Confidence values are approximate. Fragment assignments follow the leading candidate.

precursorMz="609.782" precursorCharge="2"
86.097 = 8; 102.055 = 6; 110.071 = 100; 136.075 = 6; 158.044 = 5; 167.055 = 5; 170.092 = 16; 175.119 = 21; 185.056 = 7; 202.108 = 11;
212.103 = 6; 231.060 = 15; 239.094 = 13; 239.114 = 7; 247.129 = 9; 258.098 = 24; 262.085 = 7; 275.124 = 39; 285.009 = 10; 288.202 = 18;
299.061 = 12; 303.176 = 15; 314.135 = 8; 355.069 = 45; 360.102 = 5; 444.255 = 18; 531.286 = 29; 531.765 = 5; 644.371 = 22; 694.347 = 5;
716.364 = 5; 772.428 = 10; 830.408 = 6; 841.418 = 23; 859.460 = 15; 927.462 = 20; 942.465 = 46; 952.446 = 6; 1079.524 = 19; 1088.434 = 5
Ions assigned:
531.286: y5
644.371: y6
175.119: y1
444.255: y4
859.460: y8
231.060: b2
772.428: y7
86.097: Imm-L/I
102.055: Imm-E
360.102: b3
Sequences that fit:
1. N[Deamidated]DESQLSPATR [firm]
PTMs: deamidation on N1 | Calculated monoisotopic mass: 1217.5524 Da | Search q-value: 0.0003 | Protein match: Plectin (Plec, P30427) | Order not shown by the fragments: N1-D2, P8-T10

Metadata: Taxonomy: Rattus norvegicus. Conditions of this sample: material: bone marrow mesenchymal stem cells (lysate); pull-down: IgG control; extract: immunoprecipitate. The protease used was trypsin. The measurements were made on Q Exactive. The peak lists were processed by MaxQuant, which moves fragments of known charge to their 1+ m/z.